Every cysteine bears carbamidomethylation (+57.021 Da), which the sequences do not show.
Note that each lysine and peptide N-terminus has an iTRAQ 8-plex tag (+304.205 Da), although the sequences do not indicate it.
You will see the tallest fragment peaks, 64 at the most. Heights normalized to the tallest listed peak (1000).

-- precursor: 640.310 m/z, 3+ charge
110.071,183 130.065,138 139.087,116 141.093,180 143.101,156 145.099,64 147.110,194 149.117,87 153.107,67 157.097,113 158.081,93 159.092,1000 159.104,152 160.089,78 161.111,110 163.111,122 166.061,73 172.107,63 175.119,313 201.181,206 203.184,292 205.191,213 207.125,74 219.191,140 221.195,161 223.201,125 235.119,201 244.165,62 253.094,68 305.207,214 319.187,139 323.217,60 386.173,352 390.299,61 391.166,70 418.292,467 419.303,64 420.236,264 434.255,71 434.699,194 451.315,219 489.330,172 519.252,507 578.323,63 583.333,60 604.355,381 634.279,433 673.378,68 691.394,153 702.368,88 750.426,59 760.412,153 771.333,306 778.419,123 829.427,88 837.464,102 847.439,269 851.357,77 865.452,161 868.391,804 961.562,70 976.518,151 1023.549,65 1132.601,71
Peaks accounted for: 110.071: immonium H; 159.092: immonium W; 175.119: y1; 207.125: internal PH-CO; 235.119: internal PH; 253.094: internal HD; 386.173: y6(2+); 390.299: a1; 418.292: b1; 434.699: y7(2+); 489.330: b2; 519.252: y4; 604.355: b3; 634.279: y5; 673.378: b4-H2O; 691.394: b4; 750.426: a5; 760.412: b5-H2O; 771.333: y6; 778.419: b5; 837.464: a6; 847.439: b6-H2O; 851.357: y7-NH3; 865.452: b6; 868.391: y7
Plausible peptides:
  LADSSSWPHDSQER: near certain
Intensity explained: 58%
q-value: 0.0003
Observed mass: 1917.908 Da
Order taken from the database: S11-E13

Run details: Sample from Sus scrofa domesticus. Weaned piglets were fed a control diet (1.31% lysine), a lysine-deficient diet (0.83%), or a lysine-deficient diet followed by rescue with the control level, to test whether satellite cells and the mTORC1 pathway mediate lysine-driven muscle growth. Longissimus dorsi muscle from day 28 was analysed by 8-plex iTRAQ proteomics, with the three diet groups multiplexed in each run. Sample details: run type: fraction series; strain: Duroc x Landrace x Large White crossbred; material: longissimus dorsi skeletal muscle; multiplexed diets: control (1.31% lysine), lysine deficiency (0.83% lysine), lysine rescue, pooled reference; fraction: 8. The peptides come from proteins digested with trypsin. Instrument: Orbitrap Fusion (fragmentation by HCD).